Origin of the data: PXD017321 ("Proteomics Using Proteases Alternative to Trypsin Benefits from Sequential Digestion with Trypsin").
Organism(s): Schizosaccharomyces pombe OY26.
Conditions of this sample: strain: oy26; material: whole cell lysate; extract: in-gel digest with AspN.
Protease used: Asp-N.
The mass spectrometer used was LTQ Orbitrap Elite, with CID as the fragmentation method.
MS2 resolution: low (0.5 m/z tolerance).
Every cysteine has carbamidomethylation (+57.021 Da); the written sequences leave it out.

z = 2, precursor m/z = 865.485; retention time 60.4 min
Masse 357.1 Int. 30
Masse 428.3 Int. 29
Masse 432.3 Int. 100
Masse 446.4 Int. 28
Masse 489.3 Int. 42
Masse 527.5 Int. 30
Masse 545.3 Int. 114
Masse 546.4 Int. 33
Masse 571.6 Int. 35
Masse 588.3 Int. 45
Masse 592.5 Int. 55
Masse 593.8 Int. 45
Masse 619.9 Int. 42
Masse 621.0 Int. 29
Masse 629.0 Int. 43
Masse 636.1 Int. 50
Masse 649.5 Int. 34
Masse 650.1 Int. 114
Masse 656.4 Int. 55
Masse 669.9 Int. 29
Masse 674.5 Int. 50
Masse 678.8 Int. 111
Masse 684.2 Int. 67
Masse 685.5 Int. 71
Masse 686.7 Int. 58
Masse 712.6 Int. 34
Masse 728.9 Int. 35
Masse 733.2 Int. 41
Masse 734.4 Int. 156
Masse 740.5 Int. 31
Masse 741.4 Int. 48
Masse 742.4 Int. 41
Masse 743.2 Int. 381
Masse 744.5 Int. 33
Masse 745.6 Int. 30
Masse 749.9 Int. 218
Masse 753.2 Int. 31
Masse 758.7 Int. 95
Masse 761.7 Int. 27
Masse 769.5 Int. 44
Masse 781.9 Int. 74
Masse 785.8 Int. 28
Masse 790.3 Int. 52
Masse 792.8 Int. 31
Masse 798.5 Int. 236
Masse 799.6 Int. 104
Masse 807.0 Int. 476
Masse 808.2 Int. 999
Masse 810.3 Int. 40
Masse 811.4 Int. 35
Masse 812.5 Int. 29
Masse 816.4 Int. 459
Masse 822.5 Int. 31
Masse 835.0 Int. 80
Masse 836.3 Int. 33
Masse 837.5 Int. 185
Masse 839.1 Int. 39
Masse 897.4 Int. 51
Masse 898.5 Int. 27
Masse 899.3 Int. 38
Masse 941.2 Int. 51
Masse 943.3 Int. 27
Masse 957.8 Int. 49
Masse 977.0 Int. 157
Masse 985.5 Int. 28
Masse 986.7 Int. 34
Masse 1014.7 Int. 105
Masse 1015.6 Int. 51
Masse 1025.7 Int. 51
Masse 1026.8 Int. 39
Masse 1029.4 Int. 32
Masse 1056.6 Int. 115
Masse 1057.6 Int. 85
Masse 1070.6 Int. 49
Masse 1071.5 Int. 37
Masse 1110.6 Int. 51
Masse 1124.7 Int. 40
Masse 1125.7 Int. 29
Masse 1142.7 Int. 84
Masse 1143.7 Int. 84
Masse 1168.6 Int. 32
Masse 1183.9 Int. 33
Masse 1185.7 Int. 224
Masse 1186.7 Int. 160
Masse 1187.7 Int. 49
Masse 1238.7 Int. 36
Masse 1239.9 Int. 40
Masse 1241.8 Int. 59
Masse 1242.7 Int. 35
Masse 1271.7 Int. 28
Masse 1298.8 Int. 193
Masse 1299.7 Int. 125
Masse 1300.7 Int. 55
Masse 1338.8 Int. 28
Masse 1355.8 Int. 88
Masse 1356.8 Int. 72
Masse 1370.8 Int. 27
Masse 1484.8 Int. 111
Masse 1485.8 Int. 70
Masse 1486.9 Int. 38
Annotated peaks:
y14++	808.2
b14++	807.0
b10	1185.7
b11	1298.8
b10 isotope	1186.7
b11 isotope	1299.7
b9	1056.6
b11++	650.1
y5	545.3
b13	1484.8
y12++ or b12++	678.8
y9	1014.7
y4	432.3
y12 or b12	1355.8
b9 isotope	1057.6
y10	1142.7
b13 isotope	1485.8
y11	1241.8
y6-H2O	656.4
y9 isotope	1015.6
y6	674.5
b5	588.3
b4	489.3
y10-H2O	1124.7
y11 isotope	1242.7
y5 isotope	546.4
b10-NH3	1168.6
b8	985.5
Ranking:
1) DMKNVKRLAEIGEKV (0.99)
Modified residues: none | Formula: C74H132N22O23S | Monoisotopic mass: 1728.9556 Da | Intensity explained: 45% | Protein: Uncharacterized hydrolase C25B8.12c (SPAC25B8.12c, Q9UTA6) | Measured neutral mass: 1728.955 Da | Order taken from the database: M2-N4, R7-L8, G12-E13